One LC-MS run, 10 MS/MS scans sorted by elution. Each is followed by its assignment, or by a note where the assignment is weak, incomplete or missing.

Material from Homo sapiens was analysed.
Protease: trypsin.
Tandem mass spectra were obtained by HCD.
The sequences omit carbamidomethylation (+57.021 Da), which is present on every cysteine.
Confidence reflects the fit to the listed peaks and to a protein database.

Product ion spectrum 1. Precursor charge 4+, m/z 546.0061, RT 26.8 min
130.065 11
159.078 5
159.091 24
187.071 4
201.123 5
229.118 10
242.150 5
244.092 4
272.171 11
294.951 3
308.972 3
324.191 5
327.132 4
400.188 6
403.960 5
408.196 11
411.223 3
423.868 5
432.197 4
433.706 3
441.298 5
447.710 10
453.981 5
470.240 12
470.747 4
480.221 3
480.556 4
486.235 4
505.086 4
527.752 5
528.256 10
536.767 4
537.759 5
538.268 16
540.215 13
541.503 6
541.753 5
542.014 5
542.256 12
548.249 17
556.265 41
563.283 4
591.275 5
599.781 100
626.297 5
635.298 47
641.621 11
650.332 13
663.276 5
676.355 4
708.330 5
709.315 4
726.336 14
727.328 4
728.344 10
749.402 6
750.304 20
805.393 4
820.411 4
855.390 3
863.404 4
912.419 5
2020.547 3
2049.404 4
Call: LQDQGPSWASGDSSNNHKPR (90%)
Intensity explained: 54%
Assignments:
mz,ion
159.09,immonium W
242.15,b_2
244.09,internal-QD
272.17,y_2
400.19,y_11^3+
423.87,y_12^3+
470.24,y_8^2+
527.75,y_9^2+
541.50,prec-H2O^4+
541.75,prec-NH3^4+
542.26,b_5
556.27,y_10^2+
599.78,y_11^2+
626.30,y_12-H2O^2+
635.30,y_12^2+
708.33,b_7-H2O
709.32,b_7-NH3
726.34,b_7
728.34,y_13^2+
912.42,b_8

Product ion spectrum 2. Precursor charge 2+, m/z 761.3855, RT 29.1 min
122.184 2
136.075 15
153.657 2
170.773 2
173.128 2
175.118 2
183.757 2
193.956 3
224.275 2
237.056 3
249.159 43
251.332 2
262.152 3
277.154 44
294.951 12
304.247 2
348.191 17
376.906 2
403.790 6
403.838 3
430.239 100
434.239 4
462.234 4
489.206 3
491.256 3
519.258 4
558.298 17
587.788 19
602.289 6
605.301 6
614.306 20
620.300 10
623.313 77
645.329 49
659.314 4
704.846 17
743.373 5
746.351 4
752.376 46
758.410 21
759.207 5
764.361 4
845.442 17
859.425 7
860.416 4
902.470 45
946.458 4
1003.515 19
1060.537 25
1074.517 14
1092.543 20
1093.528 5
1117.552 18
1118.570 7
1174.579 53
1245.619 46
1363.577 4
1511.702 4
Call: IYAGGGTGSLSQPASR (99%)
Intensity explained: 90%
Assignments:
mz,ion
136.08,immonium Y
175.12,y_1
249.16,a_2
262.15,y_2
277.15,b_2
348.19,b_3
430.24,y_4
434.24,a_5
462.23,b_5
519.26,b_6
558.30,y_5
587.79,y_13^2+
602.29,b_7-H2O
614.31,y_14-H2O^2+
620.30,b_7
623.31,y_14^2+
645.33,y_6
659.31,b_8-H2O
704.85,y_15^2+
746.35,b_9-H2O
752.38,prec-H2O^2+
758.41,y_7
764.36,b_9
845.44,y_8
859.43,b_10-H2O
902.47,y_9
946.46,b_11-H2O
1003.52,y_10
1060.54,y_11
1074.52,b_12-H2O
1092.54,b_12
1117.55,y_12
1174.58,y_13
1245.62,y_14

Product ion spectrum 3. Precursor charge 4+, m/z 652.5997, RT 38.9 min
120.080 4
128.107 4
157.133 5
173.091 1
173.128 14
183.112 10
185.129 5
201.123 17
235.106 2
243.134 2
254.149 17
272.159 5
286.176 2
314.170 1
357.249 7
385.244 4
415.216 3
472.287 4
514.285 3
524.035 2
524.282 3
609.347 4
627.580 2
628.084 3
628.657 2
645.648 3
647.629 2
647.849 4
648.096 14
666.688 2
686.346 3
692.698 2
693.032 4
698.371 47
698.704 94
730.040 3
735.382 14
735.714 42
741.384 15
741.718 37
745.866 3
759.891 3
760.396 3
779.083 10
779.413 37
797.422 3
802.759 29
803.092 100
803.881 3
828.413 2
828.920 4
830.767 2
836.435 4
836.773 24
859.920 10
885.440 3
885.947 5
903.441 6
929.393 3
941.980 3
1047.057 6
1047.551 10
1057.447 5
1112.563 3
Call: VTAIEPIINHGGASASTQHLHPSLR selected as M+1 (90%)
Intensity explained: 79%
Assignments:
mz,ion
173.13,a_2
183.11,b_2-H2O
201.12,b_2
254.15,b_3-H2O
272.16,b_3
286.18,internal-TAI
314.17,internal-AIE
357.25,a_4
385.24,b_4
415.22,internal-TAIE
472.29,y_4
514.29,b_5
609.35,y_5
627.58,y_24^4+
647.85,prec-H2O^4+
648.10,prec-NH3^4+
666.69,b_20^3+
698.37,y_20^3+
698.70,y_20^3+ iso1
741.38,y_21^3+
741.72,y_21^3+ iso1
759.89,b_16^2+
760.40,b_16^2+ iso1
779.08,y_22^3+
779.41,y_22^3+ iso1
802.76,y_23^3+
803.09,y_23^3+ iso1
828.41,y_16^2+
828.92,y_16^2+ iso1
836.44,y_24^3+
836.77,y_24^3+ iso1
885.44,y_17^2+
885.95,y_17^2+ iso1
941.98,y_18^2+
1047.06,y_20^2+
1047.55,y_20^2+ iso1

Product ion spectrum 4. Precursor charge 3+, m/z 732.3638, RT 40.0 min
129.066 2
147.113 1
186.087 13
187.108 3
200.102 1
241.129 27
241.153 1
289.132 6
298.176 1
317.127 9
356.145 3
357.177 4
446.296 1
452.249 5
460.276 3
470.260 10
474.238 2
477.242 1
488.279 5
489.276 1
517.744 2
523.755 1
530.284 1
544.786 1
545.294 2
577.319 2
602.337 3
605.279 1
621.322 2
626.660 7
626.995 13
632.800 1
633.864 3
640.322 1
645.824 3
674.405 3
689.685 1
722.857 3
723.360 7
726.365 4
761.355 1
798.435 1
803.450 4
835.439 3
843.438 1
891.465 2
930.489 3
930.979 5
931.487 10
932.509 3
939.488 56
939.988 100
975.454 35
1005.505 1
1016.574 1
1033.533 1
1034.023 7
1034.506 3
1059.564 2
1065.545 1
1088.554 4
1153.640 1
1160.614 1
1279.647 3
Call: GAGMPGQ(+0.98)HGQITQQELDTVVK (55%); GAGMPGQHGQ(+0.98)ITQQELDTVVK (25%); GAGMPGQHGQITQQELDTVVK selected as M+1 (15%)
Assignments for the leading candidate:
mz,ion
129.07,b_2
147.11,y_1
186.09,b_3
289.13,a_4
317.13,b_4
446.30,y_4
530.28,y_9^2+
632.80,b_13^2+
674.41,y_6
726.37,prec-H2O^3+
798.44,y_14^2+
803.45,y_7
891.47,y_16^2+
930.98,y_17-H2O^2+
931.49,y_17-H2O^2+ iso1
939.99,y_17^2+
975.45,b_19^2+
1005.51,y_18^2+
1034.02,y_19^2+
1059.56,y_9
1160.61,y_10

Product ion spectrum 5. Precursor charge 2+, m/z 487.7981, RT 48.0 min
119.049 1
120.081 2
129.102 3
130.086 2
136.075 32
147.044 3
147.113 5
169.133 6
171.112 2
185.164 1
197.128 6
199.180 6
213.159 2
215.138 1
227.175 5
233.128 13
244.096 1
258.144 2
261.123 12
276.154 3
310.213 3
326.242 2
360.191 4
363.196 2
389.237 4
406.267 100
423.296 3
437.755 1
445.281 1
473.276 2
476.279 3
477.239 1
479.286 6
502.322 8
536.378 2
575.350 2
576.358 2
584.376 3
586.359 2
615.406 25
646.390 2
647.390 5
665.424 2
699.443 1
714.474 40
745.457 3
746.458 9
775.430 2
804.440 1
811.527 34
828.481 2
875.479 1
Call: YPVLLLEK (99%)
Intensity explained: 88%
Assignments:
mz,ion
129.10,y_1-H2O
130.09,y_1-NH3
136.08,immonium Y
147.11,y_1
169.13,internal-PV-CO
185.16,internal-VL-CO
197.13,internal-PV
199.18,internal-LL-CO
213.16,internal-VL
227.18,internal-LL
233.13,a_2
258.14,y_2-H2O
261.12,b_2
276.15,y_2
310.21,internal-PVL
326.24,internal-VLL
360.19,b_3
389.24,y_3
406.27,y_7^2+
423.30,internal-PVLL
445.28,a_4
473.28,b_4
479.29,prec-NH3^2+
502.32,y_4
536.38,internal-PVLLL
586.36,b_5
615.41,y_5
665.42,internal-PVLLLE
699.44,b_6
714.47,y_6
811.53,y_7
828.48,b_7

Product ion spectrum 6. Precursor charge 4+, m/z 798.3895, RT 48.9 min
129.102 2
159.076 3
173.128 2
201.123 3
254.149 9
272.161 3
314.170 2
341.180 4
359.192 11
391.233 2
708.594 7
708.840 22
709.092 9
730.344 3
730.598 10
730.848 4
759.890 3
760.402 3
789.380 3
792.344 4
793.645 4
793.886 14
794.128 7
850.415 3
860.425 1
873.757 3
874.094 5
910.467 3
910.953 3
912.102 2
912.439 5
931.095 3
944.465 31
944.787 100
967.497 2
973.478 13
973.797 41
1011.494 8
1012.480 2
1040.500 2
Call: ASLSPDASDFEHITAETPSRPLSSTSNPFK selected as M+1 (80%); ASLSPDASDFEHITAETPSRPLSSTSN(+0.98)PFK (5%)
Assignments for the leading candidate:
mz,ion
129.10,y_1-H2O
159.08,b_2
254.15,b_3-H2O
272.16,b_3
341.18,b_4-H2O
359.19,b_4
391.23,y_3
730.34,y_27^4+
730.60,y_27^4+ iso1
730.85,y_27^4+ iso2
759.89,y_14^2+
793.65,prec-H2O^4+
793.89,prec-NH3^4+
873.76,y_24^3+
874.09,y_24^3+ iso1
910.47,y_17^2+
912.10,y_25^3+
912.44,y_25^3+ iso1
944.47,y_26^3+
973.48,y_27^3+

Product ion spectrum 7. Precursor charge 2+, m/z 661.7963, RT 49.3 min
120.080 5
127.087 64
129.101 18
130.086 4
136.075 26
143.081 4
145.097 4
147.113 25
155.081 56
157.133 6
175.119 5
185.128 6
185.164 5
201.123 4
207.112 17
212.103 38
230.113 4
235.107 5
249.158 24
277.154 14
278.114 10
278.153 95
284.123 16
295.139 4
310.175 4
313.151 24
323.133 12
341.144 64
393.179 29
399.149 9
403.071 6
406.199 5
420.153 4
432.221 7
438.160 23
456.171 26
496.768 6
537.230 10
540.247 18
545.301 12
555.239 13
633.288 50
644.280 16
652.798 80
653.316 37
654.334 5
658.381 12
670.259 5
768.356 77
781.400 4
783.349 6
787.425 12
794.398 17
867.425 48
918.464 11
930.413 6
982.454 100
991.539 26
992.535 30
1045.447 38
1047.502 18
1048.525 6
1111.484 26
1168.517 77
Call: GPGEDVDLFDMK (99%)
Intensity explained: 74%
Assignments:
mz,ion
120.08,immonium F
127.09,a_2
129.10,y_1-H2O
130.09,y_1-NH3
147.11,y_1
155.08,b_2
212.10,b_3
278.15,y_2
284.12,internal-PGE
313.15,a_4
323.13,b_4-H2O
341.14,b_4
393.18,y_3
399.15,internal-PGED
438.16,b_5-H2O
456.17,b_5
537.23,b_6-H2O
540.25,y_4
555.24,b_6
633.29,y_11^2+
652.80,prec-H2O^2+
670.26,b_7
768.36,y_6
783.35,b_8
867.43,y_7
930.41,b_9
982.45,y_8
1045.45,b_10
1111.48,y_9
1168.52,y_10
Likely also present: LYEMEILAADR/2 at m/z 662.33, with y_1 175.12, b_2 277.15, b_3 406.20, y_4 432.22, y_5 545.30, y_7 787.43, y_8 918.46

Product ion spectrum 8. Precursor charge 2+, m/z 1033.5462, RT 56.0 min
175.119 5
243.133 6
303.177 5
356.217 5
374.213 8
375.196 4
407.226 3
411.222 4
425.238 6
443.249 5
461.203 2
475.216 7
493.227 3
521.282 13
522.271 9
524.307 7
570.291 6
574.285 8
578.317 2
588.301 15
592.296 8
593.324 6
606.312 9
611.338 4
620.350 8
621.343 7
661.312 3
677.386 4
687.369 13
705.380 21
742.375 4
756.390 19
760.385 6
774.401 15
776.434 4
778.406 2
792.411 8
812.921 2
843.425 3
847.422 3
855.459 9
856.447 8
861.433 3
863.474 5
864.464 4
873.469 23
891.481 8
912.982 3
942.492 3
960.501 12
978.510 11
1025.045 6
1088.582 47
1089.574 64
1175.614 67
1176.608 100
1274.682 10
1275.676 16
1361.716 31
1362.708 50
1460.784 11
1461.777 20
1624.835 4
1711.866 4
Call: ELLSYVSVSPQSGVVFAQR (99%)
Intensity explained: 52%
Assignments:
mz,ion
175.12,y_1
243.13,b_2
303.18,y_2
356.22,b_3
374.21,y_3
425.24,b_4-H2O
443.25,b_4
521.28,y_4
578.32,a_5
606.31,b_5
620.35,y_5
677.39,a_6
687.37,b_6-H2O
705.38,b_6
774.40,b_7-H2O
776.43,y_7
792.41,b_7
847.42,y_16-NH3^2+
863.47,y_8
873.47,b_8-H2O
891.48,b_8
960.50,b_9-H2O
978.51,b_9
1088.58,y_10
1175.61,y_11
1274.68,y_12
1361.72,y_13
1362.71,y_13 iso1
1460.78,y_14

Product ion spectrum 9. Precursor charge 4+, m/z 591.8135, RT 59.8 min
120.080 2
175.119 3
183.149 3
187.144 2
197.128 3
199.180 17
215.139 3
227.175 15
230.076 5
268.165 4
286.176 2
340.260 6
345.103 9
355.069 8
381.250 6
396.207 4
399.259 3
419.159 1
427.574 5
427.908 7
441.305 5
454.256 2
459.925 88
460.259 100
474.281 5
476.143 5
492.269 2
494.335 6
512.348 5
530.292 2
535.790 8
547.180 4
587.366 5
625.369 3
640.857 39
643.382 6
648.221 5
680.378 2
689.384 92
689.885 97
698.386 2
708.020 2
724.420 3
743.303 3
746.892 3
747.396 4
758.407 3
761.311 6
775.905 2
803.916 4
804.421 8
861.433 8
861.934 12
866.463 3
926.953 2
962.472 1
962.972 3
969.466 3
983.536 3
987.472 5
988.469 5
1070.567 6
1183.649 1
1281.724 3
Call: LILTAMDGGDPPLSGTTHIWIR (99%)
Intensity explained: 91%
Assignments:
mz,ion
175.12,y_1
187.14,internal-LT-CO
197.13,internal-LT-H2O
199.18,a_2
215.14,internal-LT
227.18,b_2
230.08,internal-DGG
268.17,internal-LTA-H2O
286.18,internal-LTA
340.26,b_3
345.10,internal-DGGD
399.26,internal-ILTA
419.16,internal-TAMD
427.57,y_11^3+
427.91,y_11^3+ iso1
441.31,b_4
459.93,y_12^3+
460.26,y_12^3+ iso1
474.28,y_3
492.27,y_8^2+
494.34,b_5-H2O
512.35,b_5
535.79,y_9^2+
587.37,y_4
625.37,b_6-H2O
640.86,y_11^2+
643.38,b_6
680.38,y_12-H2O^2+
689.38,y_12^2+
689.89,y_12^2+ iso1
724.42,y_5
746.89,y_13^2+
747.40,y_13^2+ iso1
758.41,b_7
803.92,y_15^2+
804.42,y_15^2+ iso1
861.43,y_16^2+
861.93,y_16^2+ iso1
926.95,y_17^2+
962.47,y_18^2+
962.97,y_18^2+ iso1
969.47,b_10-H2O
983.54,y_8
987.47,b_10
988.47,b_10 iso1
1070.57,y_9
1183.65,y_10

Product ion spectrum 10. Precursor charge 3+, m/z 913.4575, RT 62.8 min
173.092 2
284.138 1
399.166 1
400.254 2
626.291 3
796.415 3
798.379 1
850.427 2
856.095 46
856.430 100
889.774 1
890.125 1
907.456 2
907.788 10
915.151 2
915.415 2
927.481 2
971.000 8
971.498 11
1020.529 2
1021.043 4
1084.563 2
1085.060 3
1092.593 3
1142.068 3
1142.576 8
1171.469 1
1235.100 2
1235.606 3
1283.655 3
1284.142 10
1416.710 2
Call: ATPWDQVSYVSQVSLSSLTSDKPSR (90%)
Intensity explained: 86%
Assignments:
mz,ion
173.09,b_2
796.42,y_15^2+
798.38,b_7
856.10,y_23^3+
856.43,y_23^3+ iso1
889.77,y_24^3+
907.46,prec-H2O^3+
907.79,prec-NH3^3+
927.48,y_17^2+
971.00,y_18^2+
971.50,y_18^2+ iso1
1020.53,y_19^2+
1084.56,y_20^2+
1085.06,y_20^2+ iso1
1142.07,y_21^2+
1142.58,y_21^2+ iso1
1235.10,y_22^2+
1235.61,y_22^2+ iso1
1283.66,y_23^2+